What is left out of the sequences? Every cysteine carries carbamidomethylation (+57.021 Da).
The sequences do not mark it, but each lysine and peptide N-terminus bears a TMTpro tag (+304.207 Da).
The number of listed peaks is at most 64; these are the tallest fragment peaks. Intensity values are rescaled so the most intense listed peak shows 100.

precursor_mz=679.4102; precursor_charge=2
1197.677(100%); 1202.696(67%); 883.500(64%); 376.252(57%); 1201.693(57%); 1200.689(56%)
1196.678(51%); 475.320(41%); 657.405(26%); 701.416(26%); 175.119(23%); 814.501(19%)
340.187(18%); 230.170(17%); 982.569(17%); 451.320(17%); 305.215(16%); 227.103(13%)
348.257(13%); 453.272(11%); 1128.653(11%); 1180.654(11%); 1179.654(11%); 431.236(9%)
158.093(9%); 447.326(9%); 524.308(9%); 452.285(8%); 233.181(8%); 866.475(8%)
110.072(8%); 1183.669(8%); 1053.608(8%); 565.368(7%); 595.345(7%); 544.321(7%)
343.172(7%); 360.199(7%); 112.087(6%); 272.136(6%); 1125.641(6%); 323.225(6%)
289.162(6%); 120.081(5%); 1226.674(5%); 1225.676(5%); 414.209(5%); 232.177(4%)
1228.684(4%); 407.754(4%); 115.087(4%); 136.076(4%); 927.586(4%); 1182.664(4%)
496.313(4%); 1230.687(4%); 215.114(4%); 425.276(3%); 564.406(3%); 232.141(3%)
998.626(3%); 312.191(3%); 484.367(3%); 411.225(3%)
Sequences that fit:
  AVPEILAAGGR, 99%
PTMs: only the fixed ones
Formula: C54[13C]7H105N15[15N]2O17
Precursor error: +0.6 ppm
Protein: eIF-2-alpha kinase GCN2 (EIF2AK4, Q9P2K8)
Species: Homo sapiens
Measured neutral mass: 1356.806 Da
Residues whose order the peaks leave open: P3-E4
Identified fragments: [(175.119, "y1"), (232.141, "y2"), (289.162, "y3"), (360.199, "y4"), (431.236, "y5"), (544.321, "y6"), (657.405, "y7"), (883.500, "y9"), (982.569, "y10"), (376.252, "b1"), (475.320, "b2"), (701.416, "b4"), (814.501, "b5"), (927.586, "b6"), (998.626, "b7"), (158.093, "y1-17"), (215.114, "y2-17"), (272.136, "y3-17"), (343.172, "y4-17"), (414.209, "y5-17"), (866.475, "y9-17"), (348.257, "a1"), (447.326, "a2"), (340.187, "int(PEI)"), (453.272, "int(PEIL)"), (524.308, "int(PEILA)"), (595.345, "int(PEILAA)"), (112.087, "imm(R-17)"), (305.215, "tag ion")]

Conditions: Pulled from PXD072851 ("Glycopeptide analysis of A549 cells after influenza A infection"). Experimental condition: organism: Homo sapiens; influenza A virus; strain: A549; material: cells; fraction: F13. Digested with trypsin. Peptides were fragmented with HCD.